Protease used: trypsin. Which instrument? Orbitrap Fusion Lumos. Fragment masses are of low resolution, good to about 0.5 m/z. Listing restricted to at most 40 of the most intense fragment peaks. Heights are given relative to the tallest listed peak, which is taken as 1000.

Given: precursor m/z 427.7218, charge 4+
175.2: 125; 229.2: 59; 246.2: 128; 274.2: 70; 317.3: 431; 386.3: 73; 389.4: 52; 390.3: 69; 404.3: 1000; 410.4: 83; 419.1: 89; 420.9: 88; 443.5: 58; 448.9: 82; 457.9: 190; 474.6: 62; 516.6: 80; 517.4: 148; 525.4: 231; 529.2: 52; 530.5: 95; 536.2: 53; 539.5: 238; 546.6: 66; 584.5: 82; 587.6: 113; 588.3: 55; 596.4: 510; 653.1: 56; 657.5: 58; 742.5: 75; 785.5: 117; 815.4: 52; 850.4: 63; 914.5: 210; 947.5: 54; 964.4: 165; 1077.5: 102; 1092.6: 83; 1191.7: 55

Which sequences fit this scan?
VKDKDAQEYNISAAR
ID confidence: almost certain

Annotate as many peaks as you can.
175.2: y1
246.2: y2
317.3: y3
404.3: y4
517.4: y5
657.5: b6
785.5: b7
914.5: b8
457.9: b8^2
1077.5: b9
539.5: b9^2
1191.7: b10
596.4: b10^2
653.1: b11^2
229.2: y2-17
386.3: y4-18
448.9: b8-18^2
530.5: b9-18^2
587.6: b10-18^2

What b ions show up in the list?
b6, b7, b8, b9, b10 and b11.

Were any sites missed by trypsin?
It contains 2, located after K2 and K4.